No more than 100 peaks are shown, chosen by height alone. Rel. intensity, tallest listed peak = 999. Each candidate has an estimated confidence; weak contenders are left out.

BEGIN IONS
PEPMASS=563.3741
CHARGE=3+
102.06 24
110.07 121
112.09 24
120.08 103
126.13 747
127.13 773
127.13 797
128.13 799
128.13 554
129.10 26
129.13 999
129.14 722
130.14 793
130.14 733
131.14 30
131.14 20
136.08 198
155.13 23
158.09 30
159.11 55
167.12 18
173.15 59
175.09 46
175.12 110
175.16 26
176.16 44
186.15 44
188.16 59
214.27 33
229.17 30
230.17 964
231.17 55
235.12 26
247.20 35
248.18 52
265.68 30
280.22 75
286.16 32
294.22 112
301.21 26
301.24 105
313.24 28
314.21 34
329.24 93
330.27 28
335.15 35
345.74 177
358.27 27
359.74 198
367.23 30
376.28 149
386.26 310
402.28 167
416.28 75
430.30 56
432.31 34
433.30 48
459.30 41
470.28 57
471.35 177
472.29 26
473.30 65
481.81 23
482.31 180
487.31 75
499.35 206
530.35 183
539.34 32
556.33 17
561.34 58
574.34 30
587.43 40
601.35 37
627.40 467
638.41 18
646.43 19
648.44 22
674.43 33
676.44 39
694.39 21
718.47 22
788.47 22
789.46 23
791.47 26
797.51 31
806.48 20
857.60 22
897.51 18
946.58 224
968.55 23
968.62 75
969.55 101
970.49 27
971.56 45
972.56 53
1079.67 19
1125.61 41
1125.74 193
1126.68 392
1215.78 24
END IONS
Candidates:
  (+229.16)-K(+229.16)AQALATLGK(+229.16)	85%
PTMs: a TMT 6/10/11-plex tag on the N-terminus, a TMT 6/10/11-plex tag on K1 and a TMT 6/10/11-plex tag on K10; Chemical formula: C68[13C]12H141N16[15N]3O19; Monoisotopic mass: 1687.0965 Da; Matched intensity: 61%; From protein: LON peptidase N-terminal domain and RING finger protein 3 (LONRF3, Q496Y0); Residues: 317-326; Taxon: Homo sapiens; Residues the ladder does not order: A2-A4, A6-L8
Assigned peaks: 376.28 [y1]; 433.30 [y2]; 718.47 [y5]; 359.74 [y5(2+)]; 416.28 [y6(2+)]; 587.43 [b1]; 294.22 [b1(2+)]; 358.27 [y1-18]; 230.17 [intact tag]; 126.13 [tag reporter]; 127.13 [tag reporter]; 127.13 [tag reporter]; 128.13 [tag reporter]; 128.13 [tag reporter]; 129.13 [tag reporter]; 129.14 [tag reporter]; 130.14 [tag reporter]; 130.14 [tag reporter]; 131.14 [tag reporter]; 131.14 [tag reporter]; 231.17 [intact tag M+1]

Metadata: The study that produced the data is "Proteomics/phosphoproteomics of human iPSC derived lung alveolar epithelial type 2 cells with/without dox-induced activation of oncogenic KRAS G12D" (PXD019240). This sample is of Homo sapiens origin. Sample details: strain: iPSC line with NKX2-1 GFP and SFTPC tdTomato reporters; material: iPSC-derived alveolar epithelial type 2 cells; genotype: doxycycline-inducible KRAS G12D in AAVS1; extract: whole proteome; tmt mix: doxycycline vs vehicle. The protein sample was treated with trypsin for digestion. Measured on Q Exactive HF-X. Charge deconvolution was applied to those fragments whose charge was readable.